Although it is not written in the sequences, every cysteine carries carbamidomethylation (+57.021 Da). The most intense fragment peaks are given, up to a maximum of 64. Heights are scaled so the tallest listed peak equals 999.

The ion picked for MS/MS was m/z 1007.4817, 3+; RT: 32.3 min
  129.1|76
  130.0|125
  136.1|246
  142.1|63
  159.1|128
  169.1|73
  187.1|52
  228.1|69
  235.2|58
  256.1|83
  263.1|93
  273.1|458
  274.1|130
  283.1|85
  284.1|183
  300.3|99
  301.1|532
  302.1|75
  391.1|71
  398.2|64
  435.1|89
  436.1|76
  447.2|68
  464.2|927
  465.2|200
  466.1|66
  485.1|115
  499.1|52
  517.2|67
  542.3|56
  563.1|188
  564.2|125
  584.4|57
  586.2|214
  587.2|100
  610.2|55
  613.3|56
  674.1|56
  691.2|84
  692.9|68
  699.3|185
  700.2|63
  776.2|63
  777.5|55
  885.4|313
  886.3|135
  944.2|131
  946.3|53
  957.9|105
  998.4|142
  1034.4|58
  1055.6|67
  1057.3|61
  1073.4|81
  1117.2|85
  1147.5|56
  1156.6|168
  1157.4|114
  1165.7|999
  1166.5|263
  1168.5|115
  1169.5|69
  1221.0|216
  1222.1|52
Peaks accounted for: 284.1 y2 | 398.2 y3 | 485.1 y4 | 586.2 y5 | 699.3 y6 | 885.4 y7 | 998.4 y8 | 1168.5 y10 | 692.9 y12(2+) | 957.9 y18(2+) | 1073.4 y20(2+) | 1117.2 y21(2+) | 1165.7 y22(2+) | 301.1 b2 | 464.2 b3 | 563.1 b4 | 691.2 b5 | 129.1 y1-H2O | 130.0 y1-NH3 | 1156.6 y22-H2O(2+) | 283.1 b2-H2O | 946.3 b18-H2O(2+) | 273.1 a2 | 1221.0 y23-NH3(2+) or y23-H2O(2+) | 136.1 Imm-Y | 159.1 Imm-W | 465.2 b3 13C | 587.2 y5 13C | 700.2 y6 13C | 886.3 y7 13C | 1169.5 y10 13C
Sequence: NWYVQPSCATSGDGLSEGLIWLTSNHK (prob. 0.99)
Modified residues: only the fixed ones
Calculated mass: 3019.4134 Da
Precursor error: +3.3 ppm
Matched intensity: 71%
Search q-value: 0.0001
Protein match: ADP-ribosylation factor 6 (Arf6, P40946)
Protein's organism: Drosophila melanogaster
Observed mass: 3019.423 Da

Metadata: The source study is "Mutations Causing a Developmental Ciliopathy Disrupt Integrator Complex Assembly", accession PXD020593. The study's record names Drosophila melanogaster and Homo sapiens. Conditions of this sample: strain: S2. The peptides result from digestion with trypsin. Acquired on Orbitrap Fusion. Fragments were measured at unit resolution, so match them within 0.5 m/z.